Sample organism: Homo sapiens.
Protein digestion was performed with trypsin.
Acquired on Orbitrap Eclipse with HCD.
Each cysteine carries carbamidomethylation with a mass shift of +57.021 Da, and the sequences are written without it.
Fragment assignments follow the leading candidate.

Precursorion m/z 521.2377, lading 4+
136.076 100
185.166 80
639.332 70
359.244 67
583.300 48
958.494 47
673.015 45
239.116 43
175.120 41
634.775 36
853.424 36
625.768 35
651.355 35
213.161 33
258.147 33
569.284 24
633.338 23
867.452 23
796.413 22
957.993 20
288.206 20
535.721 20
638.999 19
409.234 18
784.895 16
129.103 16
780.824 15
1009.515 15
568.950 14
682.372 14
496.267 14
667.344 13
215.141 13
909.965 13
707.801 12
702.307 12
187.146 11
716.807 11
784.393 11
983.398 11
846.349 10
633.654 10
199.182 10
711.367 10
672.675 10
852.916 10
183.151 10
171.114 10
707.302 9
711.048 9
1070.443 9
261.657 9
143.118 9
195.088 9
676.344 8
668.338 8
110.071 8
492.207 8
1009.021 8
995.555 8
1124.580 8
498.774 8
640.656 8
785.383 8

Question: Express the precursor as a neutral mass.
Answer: 2080.922 Da, from (m/z − 1.00728) × 4.

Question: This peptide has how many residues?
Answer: Number of residues: 16.

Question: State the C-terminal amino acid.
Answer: Arginine, R.

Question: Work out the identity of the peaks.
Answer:
136.076: Imm-Y
359.244: y3
239.116: b2
175.120: y1
634.775: b10^2
625.768: b10-18^2
651.355: y5
633.338: y5-18
796.413: y6-18
288.206: y2
535.721: b8^2
780.824: b12^2
707.801: b11-17^2
983.398: b7
846.349: b6
707.302: b11-18^2
1070.443: b8
261.657: y4^2
110.071: Imm-H
492.207: b7^2

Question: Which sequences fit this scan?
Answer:
* THCFNWHSPTYEYALR, very strong
Looks chimeric with: IVSGIITPIHEQWEKANVSSPHR (5+, m/z 520.48): b2 213.161, y3 409.234, y4 496.267, y5 583.300, y6 682.372, y8 867.452